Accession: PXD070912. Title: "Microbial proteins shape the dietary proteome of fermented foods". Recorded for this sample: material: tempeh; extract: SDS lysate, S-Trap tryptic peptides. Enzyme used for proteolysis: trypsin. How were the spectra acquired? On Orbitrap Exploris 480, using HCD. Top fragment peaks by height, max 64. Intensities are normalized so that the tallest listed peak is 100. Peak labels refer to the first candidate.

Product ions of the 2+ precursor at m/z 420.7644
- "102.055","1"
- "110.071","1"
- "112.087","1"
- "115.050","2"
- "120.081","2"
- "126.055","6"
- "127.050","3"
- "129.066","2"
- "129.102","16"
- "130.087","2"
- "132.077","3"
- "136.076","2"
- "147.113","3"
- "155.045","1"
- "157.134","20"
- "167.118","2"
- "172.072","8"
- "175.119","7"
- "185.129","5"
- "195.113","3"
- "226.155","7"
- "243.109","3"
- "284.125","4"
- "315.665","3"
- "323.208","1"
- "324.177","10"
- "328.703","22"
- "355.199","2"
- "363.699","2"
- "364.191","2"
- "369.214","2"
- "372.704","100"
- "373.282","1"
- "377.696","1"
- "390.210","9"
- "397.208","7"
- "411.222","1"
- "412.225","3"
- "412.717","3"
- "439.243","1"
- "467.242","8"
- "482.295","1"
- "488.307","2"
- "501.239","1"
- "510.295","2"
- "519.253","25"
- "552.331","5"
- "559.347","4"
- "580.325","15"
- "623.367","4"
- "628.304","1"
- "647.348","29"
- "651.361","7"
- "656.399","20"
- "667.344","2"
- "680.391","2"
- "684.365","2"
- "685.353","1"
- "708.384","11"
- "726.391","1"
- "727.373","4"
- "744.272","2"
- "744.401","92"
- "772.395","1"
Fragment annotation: y1-H2O (129.102), y1-NH3 (130.087), y1 (147.113), a2 (157.134), b2-H2O (167.118), b2 (185.129), y6^2 (328.703), y3 (373.282), y4 (488.307), y5 (559.347), y6 (656.399)
Assignment: ALPADLIK
Confidence: 0.75
Observed mass: 839.514 Da